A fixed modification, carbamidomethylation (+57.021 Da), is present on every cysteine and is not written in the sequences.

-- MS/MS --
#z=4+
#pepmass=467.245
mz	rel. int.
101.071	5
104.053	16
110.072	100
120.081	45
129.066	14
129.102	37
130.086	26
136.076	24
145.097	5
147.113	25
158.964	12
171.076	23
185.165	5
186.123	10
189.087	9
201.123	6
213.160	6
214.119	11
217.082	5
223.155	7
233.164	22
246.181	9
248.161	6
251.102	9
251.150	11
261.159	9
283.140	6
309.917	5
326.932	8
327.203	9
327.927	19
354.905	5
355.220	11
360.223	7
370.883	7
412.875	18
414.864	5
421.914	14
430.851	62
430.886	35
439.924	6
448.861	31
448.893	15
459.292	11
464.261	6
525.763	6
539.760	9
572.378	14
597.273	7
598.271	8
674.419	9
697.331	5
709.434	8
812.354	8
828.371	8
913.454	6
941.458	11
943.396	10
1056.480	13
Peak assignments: y1 +K 147.113, y2 +V 246.181, y3 +N 360.223, y4 +V 459.292, y5 +L 572.378, y6 +H 709.434, y6++ 355.220, b2 +TD 217.082, y1-H2O 129.102, y1-NH3 130.086, a2 189.087, LVN internal 327.203, HLVN internal 464.261, imm. M 104.053, imm. H 110.072, imm. Y 136.076
Candidates:
* TDYDRYVMIHLVNVK: secure, 99%
Modified residues: none
Explained intensity: 37%
Bonds covered: 7 of 14
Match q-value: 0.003
Protein: RCG31930 (Mup4, A0A8I6A4R9)
Protein positions: 114-128
Protein's organism: Rattus norvegicus

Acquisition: This one is from Rattus norvegicus. Experimental condition: method: nanoLC-MS/MS, data-dependent acquisition, label-free. Enzyme used for proteolysis: trypsin.